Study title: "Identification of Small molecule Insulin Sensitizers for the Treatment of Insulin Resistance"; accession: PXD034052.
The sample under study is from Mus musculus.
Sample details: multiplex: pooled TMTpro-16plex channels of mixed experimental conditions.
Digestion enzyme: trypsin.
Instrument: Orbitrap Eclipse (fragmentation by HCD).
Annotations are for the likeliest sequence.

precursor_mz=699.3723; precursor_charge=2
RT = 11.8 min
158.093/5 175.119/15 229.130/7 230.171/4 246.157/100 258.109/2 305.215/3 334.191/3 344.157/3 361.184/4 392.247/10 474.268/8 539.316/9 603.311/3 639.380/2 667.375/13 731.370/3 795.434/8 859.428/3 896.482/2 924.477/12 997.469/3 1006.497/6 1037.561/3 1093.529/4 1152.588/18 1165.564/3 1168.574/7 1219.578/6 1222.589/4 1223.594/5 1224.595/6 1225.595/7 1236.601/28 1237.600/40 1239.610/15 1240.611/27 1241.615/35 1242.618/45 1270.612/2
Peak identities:
158.093	y1-NH3
175.119	y1
229.130	y2-NH3
246.157	y2
258.109	int. QE
305.215	whole tag
344.157	y3-NH3
361.184	y3
392.247	b1
474.268	y4
539.316	b2
603.311	y5
639.380	a3
667.375	b3
731.370	y6
795.434	b4
859.428	y7
896.482	a5
924.477	b5
1006.497	y8
1037.561	b6
1152.588	b7
Top hit: (tmtpro)-SFQQELDAR, 0.99
Mods: a TMTpro tag on the N-terminus | Calculated mass: 1396.7271 Da | Cleavages seen: 8 of 8 | Protein: Translin-associated protein X (Tsnax, Q9QZE7) | Protein positions: 41-49 | Observed mass: 1396.730 Da | Order not fixed by the main ion series: none